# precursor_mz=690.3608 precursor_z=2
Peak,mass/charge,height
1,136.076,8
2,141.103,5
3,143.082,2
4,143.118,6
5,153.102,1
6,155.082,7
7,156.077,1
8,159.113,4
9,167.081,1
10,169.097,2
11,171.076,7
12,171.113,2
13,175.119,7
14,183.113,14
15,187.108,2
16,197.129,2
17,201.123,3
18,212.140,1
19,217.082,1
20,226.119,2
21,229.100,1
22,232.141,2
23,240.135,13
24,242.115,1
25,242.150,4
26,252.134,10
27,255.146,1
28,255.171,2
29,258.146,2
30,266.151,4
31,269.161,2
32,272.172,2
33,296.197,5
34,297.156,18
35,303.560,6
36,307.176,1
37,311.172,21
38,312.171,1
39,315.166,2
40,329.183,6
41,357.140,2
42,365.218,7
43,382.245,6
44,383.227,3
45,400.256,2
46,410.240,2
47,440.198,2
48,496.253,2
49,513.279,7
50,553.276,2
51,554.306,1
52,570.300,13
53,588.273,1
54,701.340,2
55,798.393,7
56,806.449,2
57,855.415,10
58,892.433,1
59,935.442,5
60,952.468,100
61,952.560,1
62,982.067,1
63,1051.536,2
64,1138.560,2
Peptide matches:
* AGISVPGPMGPSGPR	99%
Modified residues: none
Monoisotopic mass: 1378.7027 Da
Intensity explained: 72%
Backbone bonds with an ion: 10 of 14
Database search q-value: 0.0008
Protein match: Collagen type I alpha 1 chain (COL1A1, A0A9L0RB71)
Protein's organism: Equus caballus
Measured neutral mass: 1378.707 Da
Peak assignments:
952.468: y10+
311.172: b4-H2O+
183.113: IS-H2O internal
240.135: GIS-H2O internal
570.300: y6+
855.415: y9+
252.134: PGP internal
798.393: y8+
175.119: y1+
513.279: y5+
155.082: PG internal
329.183: b4+
143.118: GI-CO internal
935.442: y10-NH3+
242.150: b3+
159.113: SV-CO internal
201.123: IS internal
169.097: SV-H2O internal
1138.560: y12+
171.113: GI internal
440.198: PGPMG internal
410.240: b5-H2O+
197.129: VP internal
553.276: y6-NH3+
258.146: GIS internal
187.108: SV internal
272.172: y2+
701.340: y7+
496.253: y5-NH3+
229.100: PM internal
255.146: y2-NH3+
242.115: GPS internal

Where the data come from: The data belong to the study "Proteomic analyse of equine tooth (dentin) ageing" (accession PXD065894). Sample origin: Equus caballus. Sample conditions: material: dentin. Proteolytic enzyme: trypsin. Mass spectrometer used: Q Exactive HF.